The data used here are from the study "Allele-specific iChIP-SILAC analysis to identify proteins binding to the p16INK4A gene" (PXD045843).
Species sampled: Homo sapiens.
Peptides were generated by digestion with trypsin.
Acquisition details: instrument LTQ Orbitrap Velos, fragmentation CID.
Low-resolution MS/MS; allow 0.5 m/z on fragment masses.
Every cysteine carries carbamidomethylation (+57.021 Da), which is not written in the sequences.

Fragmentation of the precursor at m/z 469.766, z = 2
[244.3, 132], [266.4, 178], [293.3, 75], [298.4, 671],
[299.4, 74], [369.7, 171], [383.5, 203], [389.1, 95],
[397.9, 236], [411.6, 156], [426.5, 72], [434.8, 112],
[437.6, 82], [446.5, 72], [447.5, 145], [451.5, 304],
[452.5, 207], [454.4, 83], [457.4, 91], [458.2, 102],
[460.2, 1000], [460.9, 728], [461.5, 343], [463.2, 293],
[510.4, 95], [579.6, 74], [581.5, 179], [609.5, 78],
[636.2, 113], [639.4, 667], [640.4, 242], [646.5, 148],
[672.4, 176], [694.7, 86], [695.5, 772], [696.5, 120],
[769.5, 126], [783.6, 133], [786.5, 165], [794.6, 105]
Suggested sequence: SGVNSELVK(+6.02)
Reliability: almost certain, 98%
Molecular formula: C33[13C]6H69N11O15
Intensity explained: 30%
Backbone bonds with an ion: 5 of 8
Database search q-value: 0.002
Organism: Homo sapiens
Precursor neutral mass: 937.517 Da
Residues whose order the peaks leave open: S5-V8
Marked peaks:
  244.3 b3
  397.9 y7++
  426.5 y8++
  460.9 prec-H2O++
  581.5 y5
  695.5 y6
  696.5 y6 M+1
  769.5 b8-NH3
  786.5 b8
  794.6 y7